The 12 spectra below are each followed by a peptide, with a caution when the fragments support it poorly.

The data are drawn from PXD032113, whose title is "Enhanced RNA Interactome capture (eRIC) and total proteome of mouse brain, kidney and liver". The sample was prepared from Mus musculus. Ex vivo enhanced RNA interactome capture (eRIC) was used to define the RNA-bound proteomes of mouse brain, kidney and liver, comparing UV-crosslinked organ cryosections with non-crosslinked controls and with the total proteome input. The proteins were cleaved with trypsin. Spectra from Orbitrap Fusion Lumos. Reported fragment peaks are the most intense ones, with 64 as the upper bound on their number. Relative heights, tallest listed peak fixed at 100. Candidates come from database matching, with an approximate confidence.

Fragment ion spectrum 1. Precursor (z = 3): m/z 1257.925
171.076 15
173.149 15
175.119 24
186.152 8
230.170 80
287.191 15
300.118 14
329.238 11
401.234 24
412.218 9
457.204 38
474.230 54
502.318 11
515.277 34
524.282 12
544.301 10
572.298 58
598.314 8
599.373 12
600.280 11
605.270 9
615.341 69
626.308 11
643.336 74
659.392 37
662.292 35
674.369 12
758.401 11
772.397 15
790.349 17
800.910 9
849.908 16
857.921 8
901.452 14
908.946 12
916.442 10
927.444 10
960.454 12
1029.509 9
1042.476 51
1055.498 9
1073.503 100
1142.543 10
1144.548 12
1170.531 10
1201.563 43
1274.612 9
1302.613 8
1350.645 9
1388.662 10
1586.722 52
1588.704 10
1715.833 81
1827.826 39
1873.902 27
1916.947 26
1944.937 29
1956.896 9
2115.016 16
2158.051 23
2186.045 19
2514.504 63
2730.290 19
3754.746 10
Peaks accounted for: none
Interpretation: none found

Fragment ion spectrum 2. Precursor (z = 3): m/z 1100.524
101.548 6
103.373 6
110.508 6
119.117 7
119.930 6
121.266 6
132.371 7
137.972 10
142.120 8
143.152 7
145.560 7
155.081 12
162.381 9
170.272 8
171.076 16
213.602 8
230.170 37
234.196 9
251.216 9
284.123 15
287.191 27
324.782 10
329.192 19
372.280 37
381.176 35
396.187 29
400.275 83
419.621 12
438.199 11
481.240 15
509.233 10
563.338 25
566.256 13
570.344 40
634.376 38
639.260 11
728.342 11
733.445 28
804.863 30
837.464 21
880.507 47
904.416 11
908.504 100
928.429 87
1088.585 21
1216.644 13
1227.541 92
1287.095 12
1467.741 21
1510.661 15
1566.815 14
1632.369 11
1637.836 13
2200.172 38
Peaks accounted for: 908.504 -> b8, 1227.541 -> y13, 928.429 -> y10, 400.275 -> b2, 880.507 -> a8, 570.344 -> b4, 230.170 -> intact tag, 372.280 -> a2, 381.176 -> internal P(ox)GPP(ox), 396.187 -> internal P(ox)GPQ, 287.191 -> b1, 837.464 -> b7, 329.192 -> y3, 171.076 -> internal P(ox)G, 284.123 -> internal PGE, 1510.661 -> y16, 155.081 -> internal GP, 438.199 -> internal P(ox)GPP(ox)G, 509.233 -> internal P(ox)GPP(ox)GA
Interpretation: (tmt)-GLP(ox)GPP(ox)GAP(ox)GPQGFQGPPGEP(ox)GEPGGSGPM(ox)GPR (0.25); or (tmt)-GLP(ox)GP(ox)PGAP(ox)GPQGFQGPPGEP(ox)GEP(ox)GGSGPMGPR (0.10)

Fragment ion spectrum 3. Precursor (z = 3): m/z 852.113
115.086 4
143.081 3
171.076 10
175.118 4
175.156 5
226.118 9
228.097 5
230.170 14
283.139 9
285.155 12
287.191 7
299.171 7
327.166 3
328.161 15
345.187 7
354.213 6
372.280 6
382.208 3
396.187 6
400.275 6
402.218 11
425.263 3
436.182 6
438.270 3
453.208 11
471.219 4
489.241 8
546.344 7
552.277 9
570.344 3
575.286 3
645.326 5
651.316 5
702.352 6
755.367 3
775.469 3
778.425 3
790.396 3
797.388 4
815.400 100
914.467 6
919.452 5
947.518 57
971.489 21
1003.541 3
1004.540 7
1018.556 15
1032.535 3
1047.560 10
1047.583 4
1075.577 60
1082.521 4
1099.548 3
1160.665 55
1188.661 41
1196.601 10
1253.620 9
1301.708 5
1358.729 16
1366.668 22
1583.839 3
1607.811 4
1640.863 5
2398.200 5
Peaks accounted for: none
Interpretation: no confident match

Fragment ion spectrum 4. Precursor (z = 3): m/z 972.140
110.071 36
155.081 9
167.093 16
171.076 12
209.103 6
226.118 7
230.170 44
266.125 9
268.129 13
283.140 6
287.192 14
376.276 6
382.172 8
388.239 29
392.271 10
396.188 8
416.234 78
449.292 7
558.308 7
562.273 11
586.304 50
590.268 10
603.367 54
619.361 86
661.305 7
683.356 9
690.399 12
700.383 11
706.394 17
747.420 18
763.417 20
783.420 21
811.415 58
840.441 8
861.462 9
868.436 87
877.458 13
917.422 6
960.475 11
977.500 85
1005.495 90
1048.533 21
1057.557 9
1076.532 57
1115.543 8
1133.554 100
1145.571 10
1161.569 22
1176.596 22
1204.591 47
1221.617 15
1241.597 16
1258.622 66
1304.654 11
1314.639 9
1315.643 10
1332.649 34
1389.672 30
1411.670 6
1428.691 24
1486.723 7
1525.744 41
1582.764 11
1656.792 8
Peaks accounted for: 1133.554 -> b10, 1005.495 -> b8, 868.436 -> b7, 977.500 -> a8, 416.234 -> b2, 1258.622 -> y11, 811.415 -> b6, 1076.532 -> b9, 603.367 -> y4, 586.304 -> b4, 1204.591 -> b11, 230.170 -> intact tag, 1525.744 -> y14, 110.071 -> Imm-H, 1332.649 -> b12, 1389.672 -> b13, 388.239 -> a2, 1428.691 -> y13, 1176.596 -> a11, 783.420 -> a6, 1048.533 -> a9, 747.420 -> y6, 1241.597 -> y11-NH3, 287.192 -> b1, 268.129 -> internal P(ox)GP, 690.399 -> y5, 171.076 -> internal P(ox)G, 1304.654 -> a12, 1582.764 -> y15, 1315.643 -> y12, 590.268 -> internal P(ox)GPQGH, 1145.571 -> y10, 155.081 -> internal GP, 683.356 -> b5, 861.462 -> y7, 266.125 -> internal GHA, 1656.792 -> b16, 396.188 -> internal P(ox)GPQ, 1115.543 -> b10-H2O, 840.441 -> a7, 226.118 -> internal PQ, 1486.723 -> b14, 558.308 -> a4, 283.140 -> internal GPQ, 1411.670 -> y13-NH3, 209.103 -> internal HA, 376.276 -> y1
Interpretation: (tmt)-GEP(ox)GPQGHAGAQGPP(ox)GP(ox)P(ox)GNNGSP(ox)GGK(tmt) (0.75)

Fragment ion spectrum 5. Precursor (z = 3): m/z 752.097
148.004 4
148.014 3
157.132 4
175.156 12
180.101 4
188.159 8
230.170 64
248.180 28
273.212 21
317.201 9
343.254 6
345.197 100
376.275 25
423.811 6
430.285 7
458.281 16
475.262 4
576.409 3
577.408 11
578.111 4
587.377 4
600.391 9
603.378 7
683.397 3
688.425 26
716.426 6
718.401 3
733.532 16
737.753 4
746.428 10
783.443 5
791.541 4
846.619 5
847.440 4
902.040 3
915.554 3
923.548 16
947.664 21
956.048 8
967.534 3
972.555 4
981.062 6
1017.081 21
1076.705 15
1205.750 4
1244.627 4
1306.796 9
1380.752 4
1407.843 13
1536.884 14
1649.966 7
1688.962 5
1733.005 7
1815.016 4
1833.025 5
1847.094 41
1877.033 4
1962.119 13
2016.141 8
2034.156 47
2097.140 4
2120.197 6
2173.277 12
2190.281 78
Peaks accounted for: 345.197 -> b1, 230.170 -> intact tag, 376.275 -> y1, 947.664 -> y4, 733.532 -> y2, 458.281 -> b2, 1076.705 -> y5, 1536.884 -> y9, 1407.843 -> y8, 746.428 -> precursor-NH3^3, 1306.796 -> y7, 317.201 -> a1, 430.285 -> a2, 1649.966 -> y10, 603.378 -> y6^2, 1733.005 -> y11-CH4SO, 423.811 -> y3^2, 846.619 -> y3, 783.443 -> b5-CH4SO, 1205.750 -> y6, 847.440 -> b5, 1815.016 -> b12-CH4SO, 718.401 -> b4
Interpretation: (tmt)-N(deam)LM(ox)IETTEETIK(tmt)K(tmt) (0.99)

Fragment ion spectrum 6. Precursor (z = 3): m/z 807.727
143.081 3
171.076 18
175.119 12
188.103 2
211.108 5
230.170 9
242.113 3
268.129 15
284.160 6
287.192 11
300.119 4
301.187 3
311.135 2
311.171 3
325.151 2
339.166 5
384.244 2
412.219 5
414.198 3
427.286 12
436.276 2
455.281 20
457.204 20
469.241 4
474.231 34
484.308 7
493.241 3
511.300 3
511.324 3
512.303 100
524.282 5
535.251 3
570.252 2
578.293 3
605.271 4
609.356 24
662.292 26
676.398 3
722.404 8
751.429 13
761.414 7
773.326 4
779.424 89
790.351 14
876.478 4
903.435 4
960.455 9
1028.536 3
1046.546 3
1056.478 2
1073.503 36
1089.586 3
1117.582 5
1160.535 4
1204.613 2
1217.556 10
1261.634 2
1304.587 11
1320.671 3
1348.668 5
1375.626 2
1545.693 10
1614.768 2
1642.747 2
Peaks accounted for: 512.303 -> b4, 779.424 -> b7, 1073.503 -> y10, 474.231 -> y4, 662.292 -> y6, 609.356 -> b5, 455.281 -> b3, 457.204 -> y4-NH3, 171.076 -> internal P(ox)G, 268.129 -> internal GPP(ox), 790.351 -> y7, 751.429 -> a7, 175.119 -> y1, 427.286 -> a3, 287.192 -> b1, 1304.587 -> y13, 1545.693 -> y16, 1217.556 -> y12, 960.455 -> y9, 230.170 -> intact tag, 722.404 -> b6, 484.308 -> a4, 761.414 -> b7-H2O, 284.160 -> internal P(ox)GL, 339.166 -> internal AGPP(ox), 211.108 -> internal PP(ox), 412.219 -> internal P(ox)GLQ, 1117.582 -> b11, 1348.668 -> b14, 773.326 -> y7-NH3, 300.119 -> internal P(ox)GE, 605.271 -> y5, 903.435 -> y8, 1160.535 -> y11, 469.241 -> internal P(ox)GLQG, 876.478 -> b8, 1046.546 -> b10, 535.251 -> internal PP(ox)GPP(ox)G, 143.081 -> internal P(ox)G-CO, 1028.536 -> b10-H2O, 242.113 -> internal P(ox)GA, 1320.671 -> a14, 493.241 -> internal PAGPP(ox)G, 1089.586 -> a11, 1261.634 -> b13, 1056.478 -> y10-NH3, 384.244 -> b2, 1642.747 -> y17, 325.151 -> internal GPP(ox)G, 1375.626 -> y14, 1204.613 -> b12
Interpretation: (tmt)-GPAGPP(ox)GPP(ox)GASGSP(ox)GLQGMP(ox)GER (0.75)

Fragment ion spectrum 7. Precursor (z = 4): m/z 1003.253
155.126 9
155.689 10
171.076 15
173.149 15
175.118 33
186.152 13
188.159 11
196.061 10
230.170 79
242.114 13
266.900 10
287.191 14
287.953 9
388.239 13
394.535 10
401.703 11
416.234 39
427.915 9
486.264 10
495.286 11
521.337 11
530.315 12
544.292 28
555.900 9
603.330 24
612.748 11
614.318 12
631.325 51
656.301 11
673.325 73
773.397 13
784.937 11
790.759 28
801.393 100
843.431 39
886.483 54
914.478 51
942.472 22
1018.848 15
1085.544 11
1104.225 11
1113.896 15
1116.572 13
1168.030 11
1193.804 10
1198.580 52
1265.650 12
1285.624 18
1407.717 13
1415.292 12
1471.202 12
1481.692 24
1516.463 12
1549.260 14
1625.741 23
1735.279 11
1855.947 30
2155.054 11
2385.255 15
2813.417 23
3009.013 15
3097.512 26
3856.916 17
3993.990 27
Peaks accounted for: 801.393 -> b7, 230.170 -> intact tag, 673.325 -> y7, 886.483 -> a8, 1198.580 -> y13, 631.325 -> b5, 914.478 -> b8, 843.431 -> y9, 416.234 -> b2, 175.118 -> y1, 1855.947 -> b15, 544.292 -> b4, 603.330 -> a5, 1481.692 -> y16, 2813.417 -> y25, 1625.741 -> y18, 2385.255 -> b18, 171.076 -> internal P(ox)G, 287.191 -> b1, 388.239 -> a2, 773.397 -> a7, 242.114 -> internal GSP, 530.315 -> internal DGK(tmt), 2155.054 -> y21, 656.301 -> y7-NH3
Interpretation: (tmt)-GEAGSP(ox)GIP(ox)GP(ox)K(tmt)GEDGK(tmt)DGSPGEP(ox)GANGLP(ox)GAAGER (0.40)

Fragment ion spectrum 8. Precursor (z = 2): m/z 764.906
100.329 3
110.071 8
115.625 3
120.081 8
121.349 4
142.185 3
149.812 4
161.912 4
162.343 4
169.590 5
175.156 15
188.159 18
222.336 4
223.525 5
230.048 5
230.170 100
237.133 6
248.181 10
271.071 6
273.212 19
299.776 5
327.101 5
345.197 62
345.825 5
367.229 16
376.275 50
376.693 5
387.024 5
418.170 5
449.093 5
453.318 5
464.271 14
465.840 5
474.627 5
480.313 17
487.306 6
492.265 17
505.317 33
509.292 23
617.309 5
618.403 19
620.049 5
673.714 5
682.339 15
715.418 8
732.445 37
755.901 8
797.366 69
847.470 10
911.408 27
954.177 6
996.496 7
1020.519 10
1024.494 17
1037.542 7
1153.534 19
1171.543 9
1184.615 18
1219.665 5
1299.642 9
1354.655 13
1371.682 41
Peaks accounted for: 230.170 -> intact tag, 797.366 -> b4, 345.197 -> b1, 376.275 -> y1, 732.445 -> y4, 505.317 -> y2, 911.408 -> b5, 1153.534 -> b7, 618.403 -> y3, 1184.615 -> y7, 492.265 -> b2, 1024.494 -> b6, 682.339 -> b3, 464.271 -> a2, 847.470 -> y5, 1020.519 -> y6-NH3, 120.081 -> Imm-F, 715.418 -> y4-NH3, 755.901 -> precursor-H2O^2, 1037.542 -> y6, 996.496 -> a6, 487.306 -> y2-H2O
Interpretation: (tmt)-DFW(kyn)DNLEK(tmt) (0.90)

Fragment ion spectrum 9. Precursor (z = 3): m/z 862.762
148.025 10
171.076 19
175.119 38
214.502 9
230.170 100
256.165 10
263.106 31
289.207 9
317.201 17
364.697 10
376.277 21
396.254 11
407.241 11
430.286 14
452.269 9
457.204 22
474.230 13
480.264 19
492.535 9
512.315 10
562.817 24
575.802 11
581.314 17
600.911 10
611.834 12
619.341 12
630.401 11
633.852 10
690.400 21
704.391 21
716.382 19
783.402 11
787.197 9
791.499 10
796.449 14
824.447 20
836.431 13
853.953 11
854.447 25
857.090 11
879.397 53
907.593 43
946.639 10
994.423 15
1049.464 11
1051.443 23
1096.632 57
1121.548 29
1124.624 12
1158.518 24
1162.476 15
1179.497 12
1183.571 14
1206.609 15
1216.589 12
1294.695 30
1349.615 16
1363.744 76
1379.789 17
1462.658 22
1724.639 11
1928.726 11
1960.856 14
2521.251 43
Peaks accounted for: 230.170 -> intact tag, 1096.632 -> a9, 879.397 -> y9, 175.119 -> y1, 1294.695 -> b11, 1121.548 -> y23^2, 854.447 -> b15^2, 562.817 -> b9^2, 1051.443 -> y11, 457.204 -> y4-NH3, 1462.658 -> y15, 704.391 -> b12^2, 824.447 -> b6-NH3, 317.201 -> a1, 1349.615 -> y14, 994.423 -> y10, 1162.476 -> y12-NH3, 474.230 -> y4, 1179.497 -> y12, 619.341 -> b10^2, 1124.624 -> b9, 857.090 -> precursor-NH3^3, 364.697 -> b5^2
Interpretation: (tmt)-DGRP(ox)GLP(ox)GLP(ox)GIQGDGGSGFP(ox)GER (0.35)

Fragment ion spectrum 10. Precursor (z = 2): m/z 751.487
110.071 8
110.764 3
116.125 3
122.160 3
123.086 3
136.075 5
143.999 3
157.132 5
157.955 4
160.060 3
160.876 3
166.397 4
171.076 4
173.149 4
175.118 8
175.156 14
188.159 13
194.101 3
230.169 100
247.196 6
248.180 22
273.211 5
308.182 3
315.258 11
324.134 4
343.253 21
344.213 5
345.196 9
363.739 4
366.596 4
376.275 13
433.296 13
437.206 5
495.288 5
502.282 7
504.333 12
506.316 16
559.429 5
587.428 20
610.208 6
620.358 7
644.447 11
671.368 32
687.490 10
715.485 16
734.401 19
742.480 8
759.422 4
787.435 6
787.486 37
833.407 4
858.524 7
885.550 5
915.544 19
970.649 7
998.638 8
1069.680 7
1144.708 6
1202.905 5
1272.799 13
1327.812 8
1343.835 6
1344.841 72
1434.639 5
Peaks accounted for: 230.169 -> intact tag, 787.486 -> y6, 587.428 -> b1, 915.544 -> y8, 715.485 -> b3, 376.275 -> y1, 433.296 -> y2, 504.333 -> y3, 644.447 -> b2, 687.490 -> a3, 998.638 -> b6, 742.480 -> precursor-H2O^2, 1069.680 -> b7, 970.649 -> a6, 858.524 -> y7, 885.550 -> b5, 559.429 -> a1
Interpretation: (tmt)-K(tmt)GAP(ox)GLAGK(tmt) (0.75)

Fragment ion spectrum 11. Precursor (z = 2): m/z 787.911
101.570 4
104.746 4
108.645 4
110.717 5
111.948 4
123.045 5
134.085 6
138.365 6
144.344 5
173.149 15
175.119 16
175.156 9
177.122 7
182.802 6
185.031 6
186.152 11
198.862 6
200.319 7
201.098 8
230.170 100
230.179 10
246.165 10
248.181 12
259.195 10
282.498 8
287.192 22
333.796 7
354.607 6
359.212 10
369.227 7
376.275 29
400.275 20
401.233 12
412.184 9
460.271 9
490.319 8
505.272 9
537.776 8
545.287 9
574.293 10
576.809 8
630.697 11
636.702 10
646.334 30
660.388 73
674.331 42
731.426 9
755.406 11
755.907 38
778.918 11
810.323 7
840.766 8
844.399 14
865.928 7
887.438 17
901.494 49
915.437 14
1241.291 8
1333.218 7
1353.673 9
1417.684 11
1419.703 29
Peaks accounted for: 230.170 -> intact tag, 660.388 -> y4, 901.494 -> y7, 674.331 -> b5, 646.334 -> a5, 376.275 -> y1, 287.192 -> b1, 887.438 -> a8, 915.437 -> b8, 844.399 -> b7, 401.233 -> b2, 259.195 -> a1, 731.426 -> y5, 412.184 -> internal P(ox)GAP(ox)G, 545.287 -> b4, 460.271 -> a3, 490.319 -> y2
Interpretation: (tmt)-GNSGEP(ox)GAP(ox)GNK(tmt) (0.75)

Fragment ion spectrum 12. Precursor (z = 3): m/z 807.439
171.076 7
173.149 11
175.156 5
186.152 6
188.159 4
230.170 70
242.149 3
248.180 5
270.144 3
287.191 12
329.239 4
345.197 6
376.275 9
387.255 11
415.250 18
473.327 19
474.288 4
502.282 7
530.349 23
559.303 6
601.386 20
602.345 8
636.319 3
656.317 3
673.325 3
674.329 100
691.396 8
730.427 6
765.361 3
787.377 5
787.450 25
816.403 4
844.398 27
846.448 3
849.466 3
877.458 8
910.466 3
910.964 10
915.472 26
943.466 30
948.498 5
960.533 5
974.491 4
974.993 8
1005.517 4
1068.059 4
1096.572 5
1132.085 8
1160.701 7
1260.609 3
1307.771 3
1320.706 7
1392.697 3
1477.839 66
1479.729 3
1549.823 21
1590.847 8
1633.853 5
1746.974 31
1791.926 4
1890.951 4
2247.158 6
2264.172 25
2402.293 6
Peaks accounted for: none
Interpretation: unassigned